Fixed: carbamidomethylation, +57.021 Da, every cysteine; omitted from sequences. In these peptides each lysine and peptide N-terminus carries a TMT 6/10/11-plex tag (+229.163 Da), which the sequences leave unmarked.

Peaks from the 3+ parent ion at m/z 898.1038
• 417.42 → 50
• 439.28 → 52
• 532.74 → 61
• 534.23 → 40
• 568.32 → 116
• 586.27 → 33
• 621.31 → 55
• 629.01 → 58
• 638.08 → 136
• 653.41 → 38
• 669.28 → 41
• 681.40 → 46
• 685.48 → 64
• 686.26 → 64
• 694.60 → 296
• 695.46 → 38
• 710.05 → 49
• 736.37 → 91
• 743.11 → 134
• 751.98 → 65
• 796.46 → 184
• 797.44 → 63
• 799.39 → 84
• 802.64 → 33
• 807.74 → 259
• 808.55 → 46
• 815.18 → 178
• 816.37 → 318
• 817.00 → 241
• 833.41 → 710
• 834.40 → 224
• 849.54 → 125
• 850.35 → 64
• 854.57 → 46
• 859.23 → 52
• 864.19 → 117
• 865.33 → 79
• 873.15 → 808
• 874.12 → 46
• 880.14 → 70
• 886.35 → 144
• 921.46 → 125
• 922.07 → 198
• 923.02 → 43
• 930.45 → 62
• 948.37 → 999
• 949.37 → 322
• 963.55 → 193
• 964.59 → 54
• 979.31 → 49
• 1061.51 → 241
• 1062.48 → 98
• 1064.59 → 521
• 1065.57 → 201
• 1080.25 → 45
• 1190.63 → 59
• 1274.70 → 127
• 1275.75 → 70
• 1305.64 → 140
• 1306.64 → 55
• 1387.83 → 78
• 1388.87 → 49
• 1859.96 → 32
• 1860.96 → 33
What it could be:
- LDDYLNTPLLDEIDPDSTEER (0.99)
Calculated mass: 2691.2966 Da
Precursor error: -2.6 ppm
Taxon: Rattus norvegicus
Measured neutral mass: 2691.290 Da
Residues whose order the peaks leave open: L1-L5, P8-L9, P15-D16, T18-R21
Peak assignments:
mz,ion
417.42,y7(2+)
534.23,y4
621.31,y5
638.08,b9(2+)
653.41,y11(2+)
685.48,b10-H2O(2+)
694.60,b10(2+)
710.05,y12(2+)
736.37,y6 or b4
743.11,b11-H2O(2+)
751.98,b11(2+)
807.74,b12-H2O(2+)
815.18,y14(2+)
816.37,b12(2+)
833.41,y7
834.40,y7 iso1
849.54,b5
850.35,b5 iso1
864.19,b13-H2O(2+)
873.15,b13(2+)
921.46,b14-H2O(2+)
948.37,y8
949.37,y8 iso1
963.55,b6
964.59,b6 iso1
1061.51,y9
1062.48,y9 iso1
1064.59,b7
1065.57,b7 iso1
1080.25,b17(2+)
1190.63,y10
1274.70,b9
1275.75,b9 iso1
1305.64,y11
1306.64,y11 iso1
1387.83,b10
1388.87,b10 iso1
1859.96,b14
1860.96,b14 iso1

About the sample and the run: The sample derives from Rattus norvegicus. The sample: strain: Han Wistar (RjHan:WI); time: 12 weeks on diet; diet: CDAA and CSAA animals mixed in one TMT plex. Protease used: trypsin. Fragmentation: CID; instrument: Orbitrap Fusion Lumos. Fragments were measured at unit resolution, so match them within 0.5 m/z.